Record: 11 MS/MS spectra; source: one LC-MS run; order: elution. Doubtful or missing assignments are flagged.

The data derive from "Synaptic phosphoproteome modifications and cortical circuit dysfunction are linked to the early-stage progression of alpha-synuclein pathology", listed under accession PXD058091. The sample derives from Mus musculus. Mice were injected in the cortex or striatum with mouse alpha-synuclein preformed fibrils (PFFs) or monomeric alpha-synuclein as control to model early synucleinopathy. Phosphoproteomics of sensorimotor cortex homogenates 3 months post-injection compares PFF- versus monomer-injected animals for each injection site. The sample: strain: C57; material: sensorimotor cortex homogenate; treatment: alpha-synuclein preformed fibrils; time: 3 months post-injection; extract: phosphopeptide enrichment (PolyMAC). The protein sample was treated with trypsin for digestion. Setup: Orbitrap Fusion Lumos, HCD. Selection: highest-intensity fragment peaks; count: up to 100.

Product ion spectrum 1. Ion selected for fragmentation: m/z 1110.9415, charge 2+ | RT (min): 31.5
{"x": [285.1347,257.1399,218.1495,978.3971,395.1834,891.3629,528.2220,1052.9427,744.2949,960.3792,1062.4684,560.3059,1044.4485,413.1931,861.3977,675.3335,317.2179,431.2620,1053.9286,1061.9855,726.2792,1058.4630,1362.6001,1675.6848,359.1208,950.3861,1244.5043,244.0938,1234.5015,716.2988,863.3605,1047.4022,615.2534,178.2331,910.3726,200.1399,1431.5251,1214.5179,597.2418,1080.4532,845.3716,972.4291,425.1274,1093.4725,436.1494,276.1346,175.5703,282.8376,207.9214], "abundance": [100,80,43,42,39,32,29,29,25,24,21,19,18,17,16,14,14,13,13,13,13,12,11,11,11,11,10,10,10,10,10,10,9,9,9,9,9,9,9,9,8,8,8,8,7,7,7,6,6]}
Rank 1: HFQDSEFSSS(ph)QGEDENVAK
Reliability: weak
Also possible: HFQDSEFSS(ph)SQGEDENVAK - very weak; HFQDSEFS(ph)SSQGEDENVAK - very weak
The fragments leave the site open.
Measured neutral mass: 2219.868 Da
Interpreted peaks for the leading candidate: 285.1347 is b_2 | 257.1399 is a_2 | 218.1495 is y_2 | 978.3971 is b_8 | 395.1834 is b_3-H2O | 891.3629 is b_7 | 528.2220 is b_4 | 744.2949 is b_6 | 960.3792 is b_8-H2O | 560.3059 is y_5 | 413.1931 is b_3 | 861.3977 is y_8 | 675.3335 is y_6 | 317.2179 is y_3 | 431.2620 is y_4 | 726.2792 is b_6-H2O | 359.1208 is DEN internal | 244.0938 is QD internal | 716.2988 is a_6 | 615.2534 is b_5 | 200.1399 is y_2-H2O | 597.2418 is b_5-H2O | 972.4291 is y_9-NH3 | 276.1346 is FQ internal

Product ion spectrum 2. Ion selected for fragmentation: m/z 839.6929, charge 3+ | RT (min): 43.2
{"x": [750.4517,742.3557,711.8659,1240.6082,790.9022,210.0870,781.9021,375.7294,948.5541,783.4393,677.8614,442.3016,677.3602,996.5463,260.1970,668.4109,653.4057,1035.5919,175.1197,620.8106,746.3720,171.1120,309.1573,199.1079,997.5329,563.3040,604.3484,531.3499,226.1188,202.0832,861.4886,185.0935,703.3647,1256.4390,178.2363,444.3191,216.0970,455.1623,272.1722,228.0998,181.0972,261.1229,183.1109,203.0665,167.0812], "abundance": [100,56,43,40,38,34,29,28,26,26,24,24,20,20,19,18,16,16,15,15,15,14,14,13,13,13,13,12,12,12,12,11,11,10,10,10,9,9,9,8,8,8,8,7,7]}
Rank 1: SNS(ph)QC(cam)DSHDEEISPTPPNPVVK
Reliability: weak
Also possible: SNSQC(cam)DS(ph)HDEEISPTPPNPVVK - very weak; S(ph)NSQC(cam)DSHDEEISPTPPNPVVK - very weak; SNSQC(cam)DSHDEEIS(ph)PTPPNPVVK - very weak
The fragments leave the site open.
Measured neutral mass: 2516.057 Da
Interpreted peaks for the leading candidate: 750.4517 is y_7 | 375.7294 is y_7²⁺ | 948.5541 is y_9 | 442.3016 is y_4 | 653.4057 is y_6 | 1035.5919 is y_10 | 309.1573 is PPN internal | 604.3484 is PPNPVV internal | 202.0832 is b_2

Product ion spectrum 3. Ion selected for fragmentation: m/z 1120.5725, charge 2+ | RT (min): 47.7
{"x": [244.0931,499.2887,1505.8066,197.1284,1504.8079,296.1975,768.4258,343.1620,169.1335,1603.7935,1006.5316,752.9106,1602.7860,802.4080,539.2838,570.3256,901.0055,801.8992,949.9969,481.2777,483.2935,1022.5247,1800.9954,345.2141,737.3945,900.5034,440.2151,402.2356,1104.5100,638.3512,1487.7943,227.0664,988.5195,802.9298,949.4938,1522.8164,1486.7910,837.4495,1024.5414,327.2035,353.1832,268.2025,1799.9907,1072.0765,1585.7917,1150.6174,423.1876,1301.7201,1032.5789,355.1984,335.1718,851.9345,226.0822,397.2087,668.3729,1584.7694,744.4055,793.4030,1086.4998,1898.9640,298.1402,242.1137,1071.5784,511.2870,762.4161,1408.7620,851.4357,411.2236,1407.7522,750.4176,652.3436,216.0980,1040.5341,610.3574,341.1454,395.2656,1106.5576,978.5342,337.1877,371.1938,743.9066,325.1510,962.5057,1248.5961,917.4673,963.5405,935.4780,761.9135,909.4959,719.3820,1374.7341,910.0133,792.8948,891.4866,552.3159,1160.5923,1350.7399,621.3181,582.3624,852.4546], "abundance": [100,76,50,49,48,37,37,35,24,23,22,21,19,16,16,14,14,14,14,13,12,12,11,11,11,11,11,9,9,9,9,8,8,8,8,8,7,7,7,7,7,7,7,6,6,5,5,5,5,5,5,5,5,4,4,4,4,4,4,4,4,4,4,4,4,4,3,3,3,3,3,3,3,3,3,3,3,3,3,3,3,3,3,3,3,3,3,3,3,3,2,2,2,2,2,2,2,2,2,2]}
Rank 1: DQVPVVPGSLKGQS(ph)PTAPGPTK
Reliability: very strong
Elemental formula: C95H159N26O34P | Calculated monoisotopic mass: 2239.1250 Da | Intensity explained: 80% | Measured neutral mass: 2239.130 Da
Interpreted peaks: 244.0931 is b_2 | 499.2887 is y_5 | 1505.8066 is y_16-H3PO4 iso1 | 197.1284 is VP internal | 1504.8079 is y_16-H3PO4 | 296.1975 is VPV internal | 768.4258 is y_8 | 343.1620 is b_3 | 169.1335 is VP-CO internal | 1603.7935 is y_16 iso1 | 752.9106 is y_16-H3PO4²⁺ | 1602.7860 is y_16 | 802.4080 is y_16²⁺ iso1 | 539.2838 is b_5 | 570.3256 is y_6 | 901.0055 is y_19-H3PO4²⁺ iso1 | 801.8992 is y_16²⁺ | 949.9969 is y_19²⁺ iso1 | 481.2777 is y_5-H2O | 483.2935 is PGSLK internal | 1022.5247 is y_11-H3PO4 | 1800.9954 is y_19-H3PO4 iso1 | 345.2141 is y_3 | 900.5034 is y_19-H3PO4²⁺ | 440.2151 is b_4 | 402.2356 is y_4 | 638.3512 is b_6 | 227.0664 is b_2-NH3 | 949.4938 is y_19²⁺ | 837.4495 is y_9-H3PO4 | 327.2035 is y_3-H2O | 353.1832 is PGPT internal | 1799.9907 is y_19-H3PO4 | 1072.0765 is precursor-H3PO4²⁺ iso1 | 1150.6174 is y_12-H3PO4 | 423.1876 is b_4-NH3 | 355.1984 is PGSL internal | 851.9345 is y_17²⁺ iso1 | 226.0822 is b_2-H2O | 1584.7694 is y_16-H2O | 793.4030 is y_16-H2O²⁺ iso1 | 242.1137 is PGS internal | 1071.5784 is precursor-H3PO4²⁺ | 511.2870 is a_5 | 1408.7620 is y_15-H3PO4 iso1 | 851.4357 is y_17²⁺ | 1407.7522 is y_15-H3PO4 | 750.4176 is y_8-H2O | 216.0980 is a_2 | 610.3574 is a_6 | 395.2656 is VPVV internal | 325.1510 is b_3-H2O | 1248.5961 is y_12 | 1374.7341 is b_14-H3PO4 | 792.8948 is y_16-H2O²⁺ | 552.3159 is y_6-H2O | 1350.7399 is y_14-H3PO4

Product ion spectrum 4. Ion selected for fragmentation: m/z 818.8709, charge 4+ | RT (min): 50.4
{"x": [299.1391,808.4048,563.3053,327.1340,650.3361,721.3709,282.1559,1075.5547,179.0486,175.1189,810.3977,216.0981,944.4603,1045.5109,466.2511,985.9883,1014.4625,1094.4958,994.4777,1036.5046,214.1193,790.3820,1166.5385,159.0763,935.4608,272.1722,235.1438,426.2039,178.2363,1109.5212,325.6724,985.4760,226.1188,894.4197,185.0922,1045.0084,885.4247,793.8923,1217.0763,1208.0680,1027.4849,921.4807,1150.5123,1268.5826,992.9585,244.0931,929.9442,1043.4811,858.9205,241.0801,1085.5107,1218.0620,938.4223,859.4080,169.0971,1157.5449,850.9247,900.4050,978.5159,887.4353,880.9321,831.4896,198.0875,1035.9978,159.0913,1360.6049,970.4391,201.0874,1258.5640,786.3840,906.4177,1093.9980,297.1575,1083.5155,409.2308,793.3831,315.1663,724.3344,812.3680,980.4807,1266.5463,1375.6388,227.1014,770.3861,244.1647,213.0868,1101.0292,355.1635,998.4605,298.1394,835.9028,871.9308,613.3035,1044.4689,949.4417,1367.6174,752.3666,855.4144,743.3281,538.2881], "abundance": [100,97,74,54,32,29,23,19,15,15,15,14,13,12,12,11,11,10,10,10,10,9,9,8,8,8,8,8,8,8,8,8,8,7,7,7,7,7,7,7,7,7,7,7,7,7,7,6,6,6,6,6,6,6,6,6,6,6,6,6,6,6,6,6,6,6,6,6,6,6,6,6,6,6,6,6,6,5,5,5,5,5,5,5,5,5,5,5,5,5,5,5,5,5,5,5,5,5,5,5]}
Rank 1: YYVNTTTNETTWERPSSS(ph)PGISASPGPHR
Reliability: weak
Also possible: YYVNTTTNETTWERPS(ph)SSPGISASPGPHR - very weak; YYVNTTTNETTWERPSS(ph)SPGISASPGPHR - very weak
The fragments leave the site open.
Measured neutral mass: 3271.454 Da
Interpreted peaks for the leading candidate: 299.1391 is a_2 | 808.4048 is y_8 | 563.3053 is y_5 | 327.1340 is b_2 | 650.3361 is y_6 | 721.3709 is y_7 | 282.1559 is y_5²⁺ | 1075.5547 is y_11 | 175.1189 is y_1 | 216.0981 is NT internal | 1045.5109 is y_20-H3PO4²⁺ iso1 | 466.2511 is y_4 | 1094.4958 is y_20²⁺ iso1 | 994.4777 is y_19-H3PO4²⁺ | 214.1193 is VN internal | 159.0763 is SA internal | 426.2039 is b_3 | 1109.5212 is y_21-H3PO4²⁺ | 325.6724 is y_6²⁺ | 185.0922 is PS internal | 1045.0084 is y_20-H3PO4²⁺ | 1217.0763 is y_23-H3PO4²⁺ | 921.4807 is y_9 | 992.9585 is y_18²⁺ | 244.0931 is NE internal | 1043.4811 is y_19²⁺ | 850.9247 is y_17-H3PO4²⁺ | 978.5159 is y_10 | 198.0875 is NT-H2O internal | 159.0913 is W immonium | 1093.9980 is y_20²⁺ | 297.1575 is VNT-H2O internal | 409.2308 is y_3 | 315.1663 is VNT internal | 724.3344 is b_6-H2O | 538.2881 is y_11²⁺

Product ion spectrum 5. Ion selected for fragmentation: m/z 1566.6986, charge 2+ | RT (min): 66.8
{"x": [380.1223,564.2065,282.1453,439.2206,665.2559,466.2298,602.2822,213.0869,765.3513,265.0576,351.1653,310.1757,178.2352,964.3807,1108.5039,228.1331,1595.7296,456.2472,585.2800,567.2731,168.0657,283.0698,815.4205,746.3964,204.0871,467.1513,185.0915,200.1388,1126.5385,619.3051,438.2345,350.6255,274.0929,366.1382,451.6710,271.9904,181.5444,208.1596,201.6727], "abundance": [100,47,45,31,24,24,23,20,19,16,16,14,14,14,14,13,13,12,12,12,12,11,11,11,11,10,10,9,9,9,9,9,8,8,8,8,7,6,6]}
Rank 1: QVVEYYASQGIS(ph)PGAPRPSTPAMTPSPS(ph)P
Reliability: weak
Also possible: QVVEYYASQGISPGAPRPST(ph)PAMTPSPS(ph)P - very weak; QVVEYYASQGISPGAPRPS(ph)TPAMTPSPS(ph)P - very weak; QVVEYYAS(ph)QGISPGAPRPSTPAMTPSPS(ph)P - very weak
The fragments leave the site open.
Measured neutral mass: 3131.383 Da
Interpreted peaks for the leading candidate: 380.1223 is y_3 | 564.2065 is y_5 | 282.1453 is y_3-H3PO4 | 439.2206 is b_4-NH3 | 665.2559 is y_6 | 466.2298 is y_5-H3PO4 | 602.2822 is b_5-NH3 | 765.3513 is b_6-NH3 | 265.0576 is y_2-H2O | 310.1757 is b_3-NH3 | 964.3807 is y_9 | 1108.5039 is b_10-NH3 | 228.1331 is b_2 | 456.2472 is b_4 | 567.2731 is y_6-H3PO4 | 283.0698 is y_2 | 815.4205 is y_17-H3PO4²⁺ | 467.1513 is y_4 | 185.0915 is y_2-H3PO4 | 200.1388 is a_2 | 619.3051 is b_5 | 438.2345 is b_4-H2O

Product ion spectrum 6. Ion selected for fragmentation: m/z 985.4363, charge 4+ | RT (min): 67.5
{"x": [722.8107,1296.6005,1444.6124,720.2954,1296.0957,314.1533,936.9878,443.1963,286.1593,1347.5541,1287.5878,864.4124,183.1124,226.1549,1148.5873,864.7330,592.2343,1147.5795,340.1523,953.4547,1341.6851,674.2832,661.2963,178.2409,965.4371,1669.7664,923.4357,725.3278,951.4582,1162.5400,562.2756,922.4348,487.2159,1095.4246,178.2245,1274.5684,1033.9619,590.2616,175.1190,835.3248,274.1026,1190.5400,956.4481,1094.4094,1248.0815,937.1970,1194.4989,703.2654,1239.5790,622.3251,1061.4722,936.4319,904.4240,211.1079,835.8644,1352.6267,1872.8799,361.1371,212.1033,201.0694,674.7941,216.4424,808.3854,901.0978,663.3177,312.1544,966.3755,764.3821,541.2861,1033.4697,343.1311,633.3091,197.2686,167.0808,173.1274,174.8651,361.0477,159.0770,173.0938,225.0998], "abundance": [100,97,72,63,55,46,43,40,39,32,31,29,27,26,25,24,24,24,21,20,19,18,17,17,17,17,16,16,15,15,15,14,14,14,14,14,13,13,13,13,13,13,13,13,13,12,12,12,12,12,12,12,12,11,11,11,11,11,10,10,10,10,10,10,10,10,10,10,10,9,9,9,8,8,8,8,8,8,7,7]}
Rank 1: MS(ph)LEFATGDSTQPNGGLSHTGTPKPPGVQMDQPC(cam)C(cam)R
Reliability: strong
Elemental formula: C159H253N48O59PS4 | Calculated monoisotopic mass: 3937.6893 Da | Intensity explained: 56% | Measured neutral mass: 3937.716 Da
Interpreted peaks: 722.8107 is y_12²⁺ | 1296.6005 is b_25²⁺ | 1444.6124 is y_12 | 720.2954 is y_5 | 1296.0957 is y_24²⁺ | 314.1533 is b_3-H3PO4 | 443.1963 is b_4-H3PO4 | 1347.5541 is y_11 | 1287.5878 is b_25-H2O²⁺ | 864.4124 is y_24³⁺ | 226.1549 is PK internal | 864.7330 is b_25³⁺ | 592.2343 is y_4 | 674.2832 is y_11²⁺ | 661.2963 is b_6-H3PO4 | 1669.7664 is y_14 | 590.2616 is b_5-H3PO4 | 175.1190 is y_1 | 835.3248 is y_6 | 274.1026 is TGD internal | 1190.5400 is y_22²⁺ | 956.4481 is y_17-NH3²⁺ | 1094.4094 is y_8 | 703.2654 is y_5-NH3 | 361.1371 is TGDS internal | 212.1033 is PN internal | 201.0694 is b_2-H3PO4 | 966.3755 is y_7 | 1033.4697 is y_18²⁺ | 159.0770 is TG internal | 173.0938 is AT internal | 225.0998 is SH internal

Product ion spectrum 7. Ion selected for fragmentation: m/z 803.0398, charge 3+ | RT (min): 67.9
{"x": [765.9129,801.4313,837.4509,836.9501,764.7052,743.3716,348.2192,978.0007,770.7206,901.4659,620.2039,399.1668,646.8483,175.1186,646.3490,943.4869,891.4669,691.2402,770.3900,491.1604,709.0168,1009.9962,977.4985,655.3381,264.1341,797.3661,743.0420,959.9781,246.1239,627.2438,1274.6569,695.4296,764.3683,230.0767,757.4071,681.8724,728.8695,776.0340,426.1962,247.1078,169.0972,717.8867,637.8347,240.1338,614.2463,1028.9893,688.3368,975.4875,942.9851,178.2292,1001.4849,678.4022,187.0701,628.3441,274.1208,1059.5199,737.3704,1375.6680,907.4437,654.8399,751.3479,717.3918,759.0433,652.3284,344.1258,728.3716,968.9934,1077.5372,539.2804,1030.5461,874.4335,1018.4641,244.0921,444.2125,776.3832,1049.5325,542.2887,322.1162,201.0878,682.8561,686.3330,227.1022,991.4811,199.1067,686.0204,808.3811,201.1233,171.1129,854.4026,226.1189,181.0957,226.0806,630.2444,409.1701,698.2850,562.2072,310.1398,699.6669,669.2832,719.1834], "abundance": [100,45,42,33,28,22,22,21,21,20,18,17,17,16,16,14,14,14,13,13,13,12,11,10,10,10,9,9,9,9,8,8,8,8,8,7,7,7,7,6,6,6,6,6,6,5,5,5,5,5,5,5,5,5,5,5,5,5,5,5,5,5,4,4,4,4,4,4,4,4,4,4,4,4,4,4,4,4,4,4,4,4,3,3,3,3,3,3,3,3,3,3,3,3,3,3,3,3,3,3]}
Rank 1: QYS(ph)M(ox)EAAPAAPFRPSQGFLSR
Reliability: moderate
Also possible: QY(ph)SM(ox)EAAPAAPFRPSQGFLSR - very weak
The fragments leave the site open.
Measured neutral mass: 2406.098 Da
Interpreted peaks for the leading candidate: 765.9129 is y_14²⁺ | 801.4313 is y_15²⁺ | 837.4509 is y_16²⁺ iso1 | 836.9501 is y_16²⁺ | 901.4659 is y_17²⁺ | 646.8483 is y_11²⁺ iso1 | 175.1186 is y_1 | 646.3490 is y_11²⁺ | 891.4669 is y_8 | 264.1341 is a_2 | 797.3661 is precursor-NH3³⁺ | 1274.6569 is y_11-NH3 | 757.4071 is y_14-NH3²⁺ | 681.8724 is y_12²⁺ | 637.8347 is y_11-NH3²⁺ | 240.1338 is AAP internal | 274.1208 is b_2-H2O | 717.3918 is y_13²⁺ | 1030.5461 is y_9-NH3 | 874.4335 is y_8-NH3

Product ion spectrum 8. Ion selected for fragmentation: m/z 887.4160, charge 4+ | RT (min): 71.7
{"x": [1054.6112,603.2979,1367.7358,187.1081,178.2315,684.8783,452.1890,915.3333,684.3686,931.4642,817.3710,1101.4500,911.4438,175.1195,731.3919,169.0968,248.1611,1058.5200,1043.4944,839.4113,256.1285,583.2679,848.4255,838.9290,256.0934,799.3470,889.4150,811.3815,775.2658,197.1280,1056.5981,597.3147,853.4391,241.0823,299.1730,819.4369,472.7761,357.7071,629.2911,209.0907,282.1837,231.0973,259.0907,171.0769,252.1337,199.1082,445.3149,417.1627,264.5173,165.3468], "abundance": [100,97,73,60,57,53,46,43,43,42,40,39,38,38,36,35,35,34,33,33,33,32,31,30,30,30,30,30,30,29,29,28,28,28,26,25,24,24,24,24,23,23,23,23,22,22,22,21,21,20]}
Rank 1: HSGTS(ph)PQAS(ph)PALLTEEGSPTAPTDPILKPEETK
Reliability: weak
Also possible: HS(ph)GTSPQAS(ph)PALLTEEGSPTAPTDPILKPEETK - very weak; HSGTS(ph)PQASPALLTEEGS(ph)PTAPTDPILKPEETK - very weak; HSGT(ph)SPQAS(ph)PALLTEEGSPTAPTDPILKPEETK - very weak
The fragments leave the site open.
Measured neutral mass: 3545.635 Da
Interpreted peaks for the leading candidate: 1054.6112 is y_9 | 603.2979 is y_5 | 1367.7358 is y_12 | 452.1890 is b_5-H3PO4 | 915.3333 is b_9-H3PO4 | 684.3686 is y_12²⁺ | 731.3919 is y_6 | 248.1611 is y_2 | 583.2679 is PTAPTD internal | 775.2658 is b_7 | 417.1627 is TEEG internal

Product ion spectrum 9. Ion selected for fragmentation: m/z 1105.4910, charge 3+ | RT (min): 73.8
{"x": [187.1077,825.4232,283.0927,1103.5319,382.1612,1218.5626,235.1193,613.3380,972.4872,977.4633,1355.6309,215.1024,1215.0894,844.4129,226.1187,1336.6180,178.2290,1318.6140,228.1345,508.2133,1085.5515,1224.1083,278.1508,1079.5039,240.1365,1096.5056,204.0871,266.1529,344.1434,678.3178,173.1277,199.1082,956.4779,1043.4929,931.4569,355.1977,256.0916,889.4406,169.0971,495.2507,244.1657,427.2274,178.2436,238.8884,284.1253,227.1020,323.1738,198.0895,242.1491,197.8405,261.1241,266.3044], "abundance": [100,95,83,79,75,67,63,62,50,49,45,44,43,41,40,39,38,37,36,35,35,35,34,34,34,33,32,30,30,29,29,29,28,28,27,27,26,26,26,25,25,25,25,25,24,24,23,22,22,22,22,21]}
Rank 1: ASDPHLGTLS(ph)PEDSELETHDMFPDTIHSR
Reliability: weak
Also possible: ASDPHLGT(ph)LSPEDSELETHDMFPDTIHSR - very weak; ASDPHLGTLSPEDS(ph)ELETHDMFPDTIHSR - very weak
The fragments leave the site open.
Measured neutral mass: 3313.451 Da
Interpreted peaks for the leading candidate: 825.4232 is y_7 | 1103.5319 is y_9 | 1218.5626 is y_10 | 613.3380 is y_5 | 972.4872 is y_8 | 1355.6309 is y_11 | 508.2133 is b_5 | 678.3178 is b_7 | 256.0916 is b_3-H2O

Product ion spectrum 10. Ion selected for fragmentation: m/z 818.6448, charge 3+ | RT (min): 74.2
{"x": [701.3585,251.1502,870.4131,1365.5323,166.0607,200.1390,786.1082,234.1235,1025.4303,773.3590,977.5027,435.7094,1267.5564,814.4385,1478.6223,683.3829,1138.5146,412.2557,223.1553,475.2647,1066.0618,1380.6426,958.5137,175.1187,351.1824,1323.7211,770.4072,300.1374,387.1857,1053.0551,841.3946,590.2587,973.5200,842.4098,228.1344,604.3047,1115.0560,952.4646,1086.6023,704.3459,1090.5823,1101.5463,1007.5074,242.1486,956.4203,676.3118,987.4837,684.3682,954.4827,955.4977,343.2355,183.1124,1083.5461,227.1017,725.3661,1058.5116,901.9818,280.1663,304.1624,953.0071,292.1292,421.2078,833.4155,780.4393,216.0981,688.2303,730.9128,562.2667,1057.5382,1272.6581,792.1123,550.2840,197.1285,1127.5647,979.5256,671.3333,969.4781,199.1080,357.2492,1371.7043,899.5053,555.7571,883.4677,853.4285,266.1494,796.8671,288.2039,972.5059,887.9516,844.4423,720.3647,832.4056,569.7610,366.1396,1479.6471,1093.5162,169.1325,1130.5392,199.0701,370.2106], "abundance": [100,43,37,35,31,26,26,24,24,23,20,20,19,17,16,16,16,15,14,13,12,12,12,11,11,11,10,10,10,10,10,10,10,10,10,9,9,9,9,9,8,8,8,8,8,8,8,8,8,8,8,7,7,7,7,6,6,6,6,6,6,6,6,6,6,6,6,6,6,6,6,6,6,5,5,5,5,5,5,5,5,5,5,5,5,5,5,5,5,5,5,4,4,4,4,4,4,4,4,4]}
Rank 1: YAGLDDT(ph)DS(ph)EDELPPGWEER
Reliability: strong
Elemental formula: C98H142N24O46P2 | Calculated monoisotopic mass: 2452.8985 Da | Intensity explained: 11% | Measured neutral mass: 2452.913 Da
Interpreted peaks: 870.4131 is y_7 | 773.3590 is y_6 | 435.7094 is y_7²⁺ | 175.1187 is y_1 | 387.1857 is y_6²⁺ | 676.3118 is y_5 | 304.1624 is y_2 | 292.1292 is b_3

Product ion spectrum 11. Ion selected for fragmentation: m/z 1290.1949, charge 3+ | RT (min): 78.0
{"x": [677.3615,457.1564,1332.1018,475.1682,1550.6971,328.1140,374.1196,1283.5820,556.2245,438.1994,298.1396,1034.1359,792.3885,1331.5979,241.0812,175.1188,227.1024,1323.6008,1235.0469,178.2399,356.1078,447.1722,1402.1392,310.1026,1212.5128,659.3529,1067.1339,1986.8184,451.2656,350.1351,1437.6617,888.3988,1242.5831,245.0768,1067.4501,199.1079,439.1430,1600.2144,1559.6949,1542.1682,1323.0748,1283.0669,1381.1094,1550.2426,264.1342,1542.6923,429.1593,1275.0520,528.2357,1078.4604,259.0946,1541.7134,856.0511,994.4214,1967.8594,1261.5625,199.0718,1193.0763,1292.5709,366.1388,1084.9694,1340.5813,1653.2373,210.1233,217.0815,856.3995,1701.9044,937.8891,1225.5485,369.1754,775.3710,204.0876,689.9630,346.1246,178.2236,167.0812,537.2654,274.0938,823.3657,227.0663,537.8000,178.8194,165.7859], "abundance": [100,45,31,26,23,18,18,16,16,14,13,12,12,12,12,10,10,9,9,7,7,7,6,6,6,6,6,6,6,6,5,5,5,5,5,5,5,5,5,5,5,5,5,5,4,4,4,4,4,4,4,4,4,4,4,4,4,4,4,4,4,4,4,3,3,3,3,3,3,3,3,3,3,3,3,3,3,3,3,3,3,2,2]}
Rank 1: (ac)-SEDTVPEAAS(ph)PPPSQGQHYFDRFS(ph)EDDPEYLR
Reliability: moderate
Also possible: (ac)-SEDTVPEAAS(ph)PPPS(ph)QGQHYFDRFSEDDPEYLR - very weak
The fragments leave the site open.
Measured neutral mass: 3867.563 Da
Interpreted peaks for the leading candidate: 677.3615 is y_5 | 457.1564 is b_4-H2O | 1332.1018 is y_22-H3PO4²⁺ iso1 | 475.1682 is b_4 | 328.1140 is DDP internal | 374.1196 is b_3 | 556.2245 is b_5-H2O | 298.1396 is PEA internal | 792.3885 is y_6 | 1331.5979 is y_22-H3PO4²⁺ | 241.0812 is b_2-H2O | 175.1188 is y_1 | 227.1024 is PE internal | 356.1078 is b_3-H2O | 447.1722 is a_4 | 659.3529 is y_5-H2O | 451.2656 is y_3 | 245.0768 is ED internal | 199.1079 is PE-CO internal | 1283.0669 is y_21-H3PO4²⁺ | 259.0946 is b_2 | 199.0718 is DT-H2O internal | 217.0815 is DT internal | 369.1754 is PEAA internal | 346.1246 is a_3 | 227.0663 is ED-H2O internal